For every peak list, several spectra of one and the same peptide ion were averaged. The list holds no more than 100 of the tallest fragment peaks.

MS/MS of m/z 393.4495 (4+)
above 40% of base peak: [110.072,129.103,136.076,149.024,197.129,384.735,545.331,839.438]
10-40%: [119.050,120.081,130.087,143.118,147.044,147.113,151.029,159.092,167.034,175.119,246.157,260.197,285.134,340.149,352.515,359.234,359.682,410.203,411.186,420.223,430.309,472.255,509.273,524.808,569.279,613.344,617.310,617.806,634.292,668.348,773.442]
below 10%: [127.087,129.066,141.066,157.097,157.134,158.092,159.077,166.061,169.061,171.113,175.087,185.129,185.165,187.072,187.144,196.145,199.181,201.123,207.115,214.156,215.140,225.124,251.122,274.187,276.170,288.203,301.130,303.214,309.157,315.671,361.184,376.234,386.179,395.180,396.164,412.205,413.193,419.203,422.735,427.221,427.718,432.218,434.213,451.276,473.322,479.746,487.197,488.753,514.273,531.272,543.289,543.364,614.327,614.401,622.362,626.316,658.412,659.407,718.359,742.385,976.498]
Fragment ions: 175.119 y1 +R | 276.170 y2 +T | 207.115 y3^2+ +H | 514.273 y4 +T | 613.344 y5 +V | 742.385 y6 +E | 839.438 y7 +P | 420.223 y7^2+ | 976.498 y8 +H | 488.753 y8^2+ | 626.316 y10^2+ +QF | 158.092 y1-NH3 | 479.746 y8-H2O^2+ | 617.310 y10-H2O^2+ | 617.806 y10-NH3^2+ | 413.193 int. QFH | 427.221 int. PEVT | 432.218 int. GVQF | 110.072 H immonium | 120.081 F immonium | 136.076 Y immonium
Top hit: YGVQFHPEVTHTR (0.99)
Modified residues: none
Calculated mass: 1569.7688 Da
Share of listed intensity explained: 29%
Backbone bonds with an ion: 9 of 12
Stretches of unproven order: Y1-V3, Q4-F5

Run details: Sample: Escherichia coli. Peptides were fragmented with HCD.